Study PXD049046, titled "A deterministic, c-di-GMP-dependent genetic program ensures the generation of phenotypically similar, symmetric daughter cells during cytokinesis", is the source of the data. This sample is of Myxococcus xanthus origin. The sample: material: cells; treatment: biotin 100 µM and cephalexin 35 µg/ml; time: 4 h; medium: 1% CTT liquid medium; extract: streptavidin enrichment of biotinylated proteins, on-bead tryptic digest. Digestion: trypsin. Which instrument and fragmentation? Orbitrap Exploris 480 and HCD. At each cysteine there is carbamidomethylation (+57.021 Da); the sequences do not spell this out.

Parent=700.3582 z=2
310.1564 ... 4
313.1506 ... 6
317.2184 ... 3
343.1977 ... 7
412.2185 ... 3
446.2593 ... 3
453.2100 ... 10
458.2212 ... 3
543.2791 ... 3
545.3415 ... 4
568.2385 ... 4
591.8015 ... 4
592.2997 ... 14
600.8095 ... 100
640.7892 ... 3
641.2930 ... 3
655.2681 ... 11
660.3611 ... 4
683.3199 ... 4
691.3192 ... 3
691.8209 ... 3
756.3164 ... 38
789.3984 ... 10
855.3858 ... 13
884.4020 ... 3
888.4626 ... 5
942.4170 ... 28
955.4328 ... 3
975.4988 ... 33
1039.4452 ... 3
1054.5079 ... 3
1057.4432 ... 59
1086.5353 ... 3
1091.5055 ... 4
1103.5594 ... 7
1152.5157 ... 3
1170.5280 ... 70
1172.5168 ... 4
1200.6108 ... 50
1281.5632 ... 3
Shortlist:
  AQPQSVEDVEAVK | 99%
PTMs: none
Chemical formula: C59H98N16O23
Monoisotopic mass: 1398.6991 Da
Mass error: +2.0 ppm
Intensity explained: 48%
Bonds covered: 9 of 12
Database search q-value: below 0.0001
Observed mass: 1398.702 Da
Residues the ladder does not order: A1-Q2, A11-K13
Fragment ions:
313.1506,int PQS
317.2184,y3
412.2185,int PQSV
446.2593,y4
543.2791,y10-H2O²⁺
591.8015,y11-H2O²⁺
592.2997,y11-NH3²⁺
600.8095,y11²⁺
660.3611,y6
789.3984,y7
855.3858,b8
888.4626,y8
975.4988,y9
1086.5353,y10-NH3
1103.5594,y10
1200.6108,y11
Likely co-fragmented peptide: TQIDSVTSDYDR/2 at m/z 700.32, with b3 343.1977, y3 453.2100, b4 458.2212, y4 568.2385, y5 655.2681, y6 756.3164, y8 942.4170, y9 1057.4432, y10 1170.5280